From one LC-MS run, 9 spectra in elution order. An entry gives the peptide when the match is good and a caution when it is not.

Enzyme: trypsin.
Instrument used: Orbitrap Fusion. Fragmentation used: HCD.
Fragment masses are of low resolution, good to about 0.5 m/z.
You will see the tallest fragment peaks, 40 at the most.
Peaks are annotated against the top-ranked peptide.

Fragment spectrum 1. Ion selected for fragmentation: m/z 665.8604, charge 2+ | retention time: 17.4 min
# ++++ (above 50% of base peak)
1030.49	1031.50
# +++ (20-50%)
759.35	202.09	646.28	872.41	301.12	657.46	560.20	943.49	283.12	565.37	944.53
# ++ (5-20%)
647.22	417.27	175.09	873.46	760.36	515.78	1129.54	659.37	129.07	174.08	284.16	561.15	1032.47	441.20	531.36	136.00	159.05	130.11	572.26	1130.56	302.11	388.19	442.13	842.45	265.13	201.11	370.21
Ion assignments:
y3+ +NRK	417.27
y4+ +N	531.36
y5+ +N(+0.98)	646.28
y6+ +I	759.35
y7+ +L	872.41
y8+ +A	943.49
y9+ +S	1030.49
y9++	515.78
y10+ +V	1129.54
y10++	565.37
b2+ +NS	202.09
b3+ +V	301.12
b4+ +S	388.19
b6+ +AL	572.26
y1-H2O+	129.07
b3-H2O+	283.12
b4-H2O+	370.21
b5-H2O+	441.20
a2+	174.08
y5+ 13C	647.22
y6+ 13C	760.36
y7+ 13C	873.46
y8+ 13C	944.53
y9+ 13C	1031.50
y10+ 13C	1130.56
Assignment: NSVSALIN(+0.98)NNRK, probability 85% / NSVSALINN(+0.98)NRK, probability 10%
Localization is not certain.
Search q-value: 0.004
Observed mass: 1329.706 Da

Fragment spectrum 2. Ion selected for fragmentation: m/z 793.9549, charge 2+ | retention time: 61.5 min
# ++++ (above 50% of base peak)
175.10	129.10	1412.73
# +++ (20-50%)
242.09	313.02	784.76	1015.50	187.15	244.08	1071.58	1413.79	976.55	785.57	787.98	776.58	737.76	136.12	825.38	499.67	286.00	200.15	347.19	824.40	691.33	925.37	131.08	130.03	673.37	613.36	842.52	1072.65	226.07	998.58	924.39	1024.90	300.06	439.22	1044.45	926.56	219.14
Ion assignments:
y1+ +R	175.10
y7+	842.52
y9+ +GV	998.58
y9++	499.67
y12++ +AFE	673.37
y13++ +Q	737.76
b2+ +LQ	242.09
b3+ +A	313.02
b13+	1412.73
y5-NH3+	613.36
y7-H2O+	824.40
y7-NH3+	825.38
y8-NH3+	924.39
parent-H2O++	784.76
b13+ 13C	1413.79
Assignment: LQAFEGVVIAIRN(+0.98)R, probability 90%
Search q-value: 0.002
Observed mass: 1585.895 Da

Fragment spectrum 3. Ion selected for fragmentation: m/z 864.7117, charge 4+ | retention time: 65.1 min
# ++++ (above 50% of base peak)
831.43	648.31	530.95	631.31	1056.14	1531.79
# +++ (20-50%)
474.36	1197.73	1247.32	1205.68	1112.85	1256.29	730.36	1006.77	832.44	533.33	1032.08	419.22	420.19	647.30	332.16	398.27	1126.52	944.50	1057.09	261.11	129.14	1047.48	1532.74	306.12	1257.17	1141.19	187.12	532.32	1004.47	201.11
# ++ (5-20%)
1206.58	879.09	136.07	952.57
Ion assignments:
y2+ +NK	261.11
y3+ +A	332.16
y6+ +GEL	631.31
y7+ +V	730.36
y8+ +T	831.43
y9+ +I	944.50
y23++	1197.73
y27+++	952.57
b19++	1006.77
b20++ +V	1056.14
b21++ +I	1112.85
b22++ +G	1141.19
b23++ +E	1205.68
b24++ +T	1256.29
b29+++	1004.47
y1-H2O+	129.14
b24-H2O++	1247.32
b20-NH3++ or b20-H2O++	1047.48
y8+ 13C	832.44
Assignment: GSSLQQGFQKPAQAVNRDVVIGETITVGELANK as its M+1 isotope, probability 90%
Observed mass: 3454.818 Da (M+1 peak)

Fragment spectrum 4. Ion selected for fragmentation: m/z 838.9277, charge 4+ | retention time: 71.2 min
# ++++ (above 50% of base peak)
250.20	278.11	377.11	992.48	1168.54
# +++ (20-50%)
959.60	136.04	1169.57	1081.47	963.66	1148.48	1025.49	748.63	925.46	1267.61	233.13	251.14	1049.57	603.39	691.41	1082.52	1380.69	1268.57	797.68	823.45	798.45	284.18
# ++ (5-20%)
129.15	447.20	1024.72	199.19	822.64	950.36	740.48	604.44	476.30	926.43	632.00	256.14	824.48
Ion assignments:
y6+	691.41
y8+ +YA	925.46
y10+ +GV	1081.47
y11+ +S	1168.54
y12+ +V	1267.61
y13+ +L	1380.69
y14++ +V	740.48
y17++ +PWY	963.66
y26+++	992.48
y27+++ +V	1025.49
b2+ +NY	278.11
b3+ +V	377.11
y1-H2O+	129.15
a2+	250.20
b4+ or y4+	476.30
y25+++ or b25+++	959.60
Y immonium	136.04
y8+ 13C	926.43
y10+ 13C	1082.52
y11+ 13C	1169.57
y12+ 13C	1268.57
Assignment: NYVVYETTRNGQPWYVLVSGVYASKEEAK as its M+2 isotope, probability 90% / NYVVYETTRN(+0.98)GQPWYVLVSGVYASKEEAK as its M+1 isotope, probability 10%
The extra dalton could be deamidation or an isotope peak.
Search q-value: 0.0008
Observed mass: 3351.682 Da (M+2 peak)

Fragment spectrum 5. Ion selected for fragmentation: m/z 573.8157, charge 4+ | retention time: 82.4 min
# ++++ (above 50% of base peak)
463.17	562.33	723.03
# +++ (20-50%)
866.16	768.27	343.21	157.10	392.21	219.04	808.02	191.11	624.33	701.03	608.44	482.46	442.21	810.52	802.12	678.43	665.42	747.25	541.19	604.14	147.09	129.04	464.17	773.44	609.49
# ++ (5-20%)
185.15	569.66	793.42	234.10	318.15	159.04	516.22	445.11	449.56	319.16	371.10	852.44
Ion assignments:
y1+ +K	147.09
y3++ +GL	159.04
y9++	482.46
b3+ +KLT	343.21
b7+	768.27
b12++	665.42
b13++ +D	723.03
b15++ +AS	802.12
b16++ +T	852.44
y1-H2O+	129.04
b19+++ or y19-H2O+++	678.43
parent-H2O++++	569.66
Assignment: KLTPVTQLYVSVDASTR(+0.98)DGLK, probability 85% / something else, probability 15%
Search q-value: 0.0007
Taxon: Mus musculus
Observed mass: 2291.234 Da

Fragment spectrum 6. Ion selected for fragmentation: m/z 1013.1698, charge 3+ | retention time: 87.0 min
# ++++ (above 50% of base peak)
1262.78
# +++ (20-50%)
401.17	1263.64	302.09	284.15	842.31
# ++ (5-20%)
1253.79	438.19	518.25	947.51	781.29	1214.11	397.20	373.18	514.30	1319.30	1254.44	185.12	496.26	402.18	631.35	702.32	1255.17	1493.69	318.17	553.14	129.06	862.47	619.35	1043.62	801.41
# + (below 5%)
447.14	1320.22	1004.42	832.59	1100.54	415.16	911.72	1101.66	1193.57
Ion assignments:
y3+ +NGK	318.17
y4+ +E	447.14
y5+ +A	518.25
y6+ +I	631.35
y7+ +A	702.32
y8+ +V	801.41
y11+ +MNF	1193.57
y14+ +AND	1493.69
y22++	1214.11
y23++ +P	1262.78
y23+++	842.31
y24++ +I	1319.30
b3+ +TTV	302.09
b4+ +V	401.17
b5+ +I	514.30
y1-H2O+	129.06
y23-H2O++	1253.79
b2-H2O+	185.12
b3-H2O+	284.15
b5-H2O+	496.26
a4+	373.18
b4+ 13C	402.18
Assignment: TTVVIPPQN(+0.98)DIDLHANDMNFVAIAENGK, probability 65% / TTVVIPPQ(+0.98)NDIDLHANDMNFVAIAENGK, probability 15% / TTVVIPPQNDIDLHAN(+0.98)DMNFVAIAENGK, probability 10%
Localization is not certain.
Observed mass: 3036.488 Da

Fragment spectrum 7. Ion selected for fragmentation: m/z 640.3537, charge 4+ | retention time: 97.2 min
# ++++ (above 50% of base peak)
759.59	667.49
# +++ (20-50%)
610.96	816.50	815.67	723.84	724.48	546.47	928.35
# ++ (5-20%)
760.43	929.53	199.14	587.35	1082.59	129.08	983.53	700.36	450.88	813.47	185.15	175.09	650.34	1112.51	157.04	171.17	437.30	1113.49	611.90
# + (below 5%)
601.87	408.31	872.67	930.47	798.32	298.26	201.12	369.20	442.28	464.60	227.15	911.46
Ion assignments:
y1+ +R	175.09
y3+ +VY	437.30
y5+ +NV	650.34
y9++	546.47
y10++ +E	610.96
y11++ +L	667.49
y12++ +L	723.84
y13++ +A	759.59
y15++ +LL	872.67
b8++	408.31
b9+ +L	928.35
b11+ +LA	1112.51
y1-H2O+	157.04
b8-NH3+	798.32
b9-NH3+	911.46
b11+ 13C	1113.49
Assignment: LKGN(+0.98)TGENLLALLEGRLDNVVYR, probability 60% / LKGNTGEN(+0.98)LLALLEGRLDNVVYR, probability 30%
Localization is not certain.
Observed mass: 2557.386 Da

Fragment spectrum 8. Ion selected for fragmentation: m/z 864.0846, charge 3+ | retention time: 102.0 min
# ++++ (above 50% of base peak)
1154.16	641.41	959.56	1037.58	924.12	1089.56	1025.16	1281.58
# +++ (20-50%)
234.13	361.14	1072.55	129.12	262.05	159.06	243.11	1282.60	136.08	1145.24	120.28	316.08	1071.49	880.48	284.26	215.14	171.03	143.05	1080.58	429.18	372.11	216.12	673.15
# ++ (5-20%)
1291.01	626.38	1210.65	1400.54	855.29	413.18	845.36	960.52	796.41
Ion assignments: none
Assignment: unassigned
Observed mass: 2589.232 Da

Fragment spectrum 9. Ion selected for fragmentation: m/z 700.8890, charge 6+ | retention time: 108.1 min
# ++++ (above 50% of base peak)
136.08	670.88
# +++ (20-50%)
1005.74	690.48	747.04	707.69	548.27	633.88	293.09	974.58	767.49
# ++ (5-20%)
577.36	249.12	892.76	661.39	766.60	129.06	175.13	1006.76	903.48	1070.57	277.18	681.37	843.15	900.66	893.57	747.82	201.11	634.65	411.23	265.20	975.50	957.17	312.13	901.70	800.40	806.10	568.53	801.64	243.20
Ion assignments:
y1+ +R	175.13
y2+ +H	312.13
y3+ +V	411.23
y4+ +H	548.27
y5+ +L	661.39
y7+ +EL	903.48
y8+ +A	974.58
y15++	900.66
y17++ +PL	1005.74
y20+++ +YLE	806.10
b5++	293.09
b11++	577.36
b12++ +I	633.88
b13++ +L	690.48
b14++ +L	747.04
y14++ or y21-H2O+++	843.15
y16++ or b25+++	957.17
y9-NH3+ or y18++	1070.57
Y immonium	136.08
y8+ 13C	975.50
Assignment: QATRKPTTPGDILLYEYLEPLDLKINELAELLHVHR as its M+1 isotope, probability 98%
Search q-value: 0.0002
Observed mass: 4199.290 Da (M+1 peak)